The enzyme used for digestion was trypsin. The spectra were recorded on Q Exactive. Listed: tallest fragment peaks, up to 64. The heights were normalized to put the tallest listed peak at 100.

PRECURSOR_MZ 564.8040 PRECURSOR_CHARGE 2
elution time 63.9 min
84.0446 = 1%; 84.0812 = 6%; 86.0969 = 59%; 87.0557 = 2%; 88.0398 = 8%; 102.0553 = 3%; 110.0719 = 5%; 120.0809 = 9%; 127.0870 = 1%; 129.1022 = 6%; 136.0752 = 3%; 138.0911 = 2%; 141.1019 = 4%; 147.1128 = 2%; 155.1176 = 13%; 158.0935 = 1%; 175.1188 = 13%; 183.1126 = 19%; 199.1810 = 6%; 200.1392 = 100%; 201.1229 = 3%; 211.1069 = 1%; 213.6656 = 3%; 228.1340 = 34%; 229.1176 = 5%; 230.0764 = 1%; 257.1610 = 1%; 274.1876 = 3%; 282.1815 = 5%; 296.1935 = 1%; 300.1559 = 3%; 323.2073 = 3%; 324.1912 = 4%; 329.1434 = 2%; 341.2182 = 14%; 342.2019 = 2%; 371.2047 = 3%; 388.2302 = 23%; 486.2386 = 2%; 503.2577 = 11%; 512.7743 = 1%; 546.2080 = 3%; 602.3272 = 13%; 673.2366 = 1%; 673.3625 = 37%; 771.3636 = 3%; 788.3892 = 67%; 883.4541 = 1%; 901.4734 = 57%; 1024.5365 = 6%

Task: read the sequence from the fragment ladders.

The neutral mass calculated from the precursor m/z 564.8040 and charge 2+ is 1127.593 Da.

The y ladder begins at 19.018 (water plus a proton) and is read from the C-terminus:
y1 175.1188: +156.1010 = R
y2 274.1876: +99.0688 = V
y3 388.2302: +114.0426 = N
y4 503.2577: +115.0275 = D
y5 602.3272: +99.0695 = V
y6 673.3625: +71.0353 = A
y7 788.3892: +115.0267 = D
y8 901.4734: +113.0842 = L/I
Going from the last y ion to the whole peptide (MH+): 227.13 = a gap (could be A + R, or L/I + N, or Q + V, in either order)

From the N-terminus, the b series, with one proton (1.007) as its origin:
b2 228.1340: +227.1267 = a gap (could be A + R, or L/I + N, or Q + V, in either order)
b3 341.2182: +113.0842 = L/I

Combined: [227.1267 Da]LDAVDNVR. These steps give only the mass of each gap. Mass does not tell L from I, so L stands for either.

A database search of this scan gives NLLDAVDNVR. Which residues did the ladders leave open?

- NL: calculated 227.127, observed 227.1267
Total: 1127.593 Da calculated, 1127.593 Da from the precursor.

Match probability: 99%
Peak annotations: y1 (175.1188), y2 (274.1876), y3 (388.2302), y4 (503.2577), y5 (602.3272), y6 (673.3625), y7 (788.3892), y8 (901.4734), b2 (228.1340), b3 (341.2182), y1-17 (158.0935), y2-17 (257.1610), y3-17 (371.2047), y7-17 (771.3636), b2-17 (211.1069), b3-18 (323.2073), b3-17 (324.1912), a1 (87.0557), a2 (200.1392), LD-28 internal (201.1229), LD internal (229.1176), DN internal (230.0764), LDA internal (300.1559), VDN internal (329.1434), LLD internal (342.2019), immonium L/I (86.0969), immonium D (88.0398)